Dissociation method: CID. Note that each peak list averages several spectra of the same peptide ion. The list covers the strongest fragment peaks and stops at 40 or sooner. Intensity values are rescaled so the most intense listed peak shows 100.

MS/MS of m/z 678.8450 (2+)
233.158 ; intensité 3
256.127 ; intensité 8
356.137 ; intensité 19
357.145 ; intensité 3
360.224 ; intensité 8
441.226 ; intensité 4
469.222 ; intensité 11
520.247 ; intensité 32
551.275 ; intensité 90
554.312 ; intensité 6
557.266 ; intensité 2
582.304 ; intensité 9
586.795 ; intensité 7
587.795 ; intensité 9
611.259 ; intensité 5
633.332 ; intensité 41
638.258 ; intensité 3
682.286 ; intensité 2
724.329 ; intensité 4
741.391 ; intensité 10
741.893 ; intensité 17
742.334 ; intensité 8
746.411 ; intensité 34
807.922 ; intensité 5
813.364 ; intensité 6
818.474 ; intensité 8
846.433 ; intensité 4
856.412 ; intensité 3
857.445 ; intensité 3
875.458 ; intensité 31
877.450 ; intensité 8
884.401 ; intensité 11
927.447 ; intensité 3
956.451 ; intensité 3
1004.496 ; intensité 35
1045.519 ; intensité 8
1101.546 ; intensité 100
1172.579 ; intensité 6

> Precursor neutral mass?
Neutral mass = 2 × (m/z − 1.00728) = 1355.675 Da.

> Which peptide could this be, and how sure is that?
[+42.0106]-AAAPEELLC[+57.0215]AAAK, probability 0.99

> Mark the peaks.
y4 = 360.224, y5 = 520.247, y6 = 633.332, y7 = 746.411, y8 = 875.458, y9 = 1004.496, y10 = 1101.546, y10++ = 551.275, y11 = 1172.579, y11++ = 586.795, b3 = 256.127, b6 = 611.259, b7 = 724.329, y8-H2O = 857.445, internal-PEE = 356.137, internal-PEEL = 469.222, internal-PEELL = 582.304, internal-PEELLC[+57.0215] = 742.334, internal-PEE isotope = 357.145

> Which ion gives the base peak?
The signal at m/z 1101.546 corresponds to y10, namely the last 10 residues (PEELLCAAAK), charge 1+.

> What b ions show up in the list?
b3, b6 and b7.

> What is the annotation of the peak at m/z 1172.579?
That peak, m/z 1172.579, is y11: the last 11 residues (APEELLCAAAK), charge 1+.